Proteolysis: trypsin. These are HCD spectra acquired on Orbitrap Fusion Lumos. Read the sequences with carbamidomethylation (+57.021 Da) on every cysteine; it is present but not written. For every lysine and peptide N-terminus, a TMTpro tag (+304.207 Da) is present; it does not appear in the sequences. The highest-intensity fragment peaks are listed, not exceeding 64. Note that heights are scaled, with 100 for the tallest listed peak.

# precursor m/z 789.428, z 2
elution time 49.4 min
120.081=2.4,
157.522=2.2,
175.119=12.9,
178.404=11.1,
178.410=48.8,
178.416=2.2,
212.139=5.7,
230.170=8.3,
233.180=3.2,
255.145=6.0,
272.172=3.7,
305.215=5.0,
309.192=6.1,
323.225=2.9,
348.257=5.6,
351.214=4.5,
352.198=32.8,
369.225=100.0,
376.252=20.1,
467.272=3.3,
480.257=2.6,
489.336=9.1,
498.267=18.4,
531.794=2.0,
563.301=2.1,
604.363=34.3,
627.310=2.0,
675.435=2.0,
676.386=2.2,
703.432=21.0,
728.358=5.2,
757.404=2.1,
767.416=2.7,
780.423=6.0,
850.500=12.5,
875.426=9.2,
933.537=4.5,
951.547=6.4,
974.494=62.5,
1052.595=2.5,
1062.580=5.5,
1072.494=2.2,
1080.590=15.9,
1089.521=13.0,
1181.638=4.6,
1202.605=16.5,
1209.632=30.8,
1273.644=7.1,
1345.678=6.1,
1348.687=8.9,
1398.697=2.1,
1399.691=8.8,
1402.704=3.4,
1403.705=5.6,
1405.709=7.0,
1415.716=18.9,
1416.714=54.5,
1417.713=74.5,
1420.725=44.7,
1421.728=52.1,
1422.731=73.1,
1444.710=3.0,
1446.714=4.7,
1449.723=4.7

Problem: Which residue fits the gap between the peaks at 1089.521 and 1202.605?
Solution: The gap is 113.084, which matches leucine or isoleucine (L/I), residue mass 113.084.

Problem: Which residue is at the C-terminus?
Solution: R, that is, arginine.

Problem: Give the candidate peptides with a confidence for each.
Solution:
1. ALDVFTEEPPR (0.99)

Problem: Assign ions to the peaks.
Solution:
y1	175.119
y2	272.172
y3	369.225
y4	498.267
y5	627.310
y6	728.358
y7	875.426
y8	974.494
y9	1089.521
y10	1202.605
b1	376.252
b2	489.336
b3	604.363
b4	703.432
b5	850.500
b6	951.547
b7	1080.590
b8	1209.632
y2-NH3	255.145
y3-H2O	351.214
y3-NH3	352.198
y4-H2O	480.257
y9-NH3	1072.494
b6-H2O	933.537
b7-H2O	1062.580
a1	348.257
a4	675.435
a7	1052.595
a8	1181.638
precursor-H2O^2	780.423
Imm-F	120.081
cleaved tag	305.215

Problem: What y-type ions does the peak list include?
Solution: y1, y2, y3, y4, y5, y6, y7, y8, y9 and y10.

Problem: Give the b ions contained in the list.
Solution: b1, b2, b3, b4, b5, b6, b7 and b8.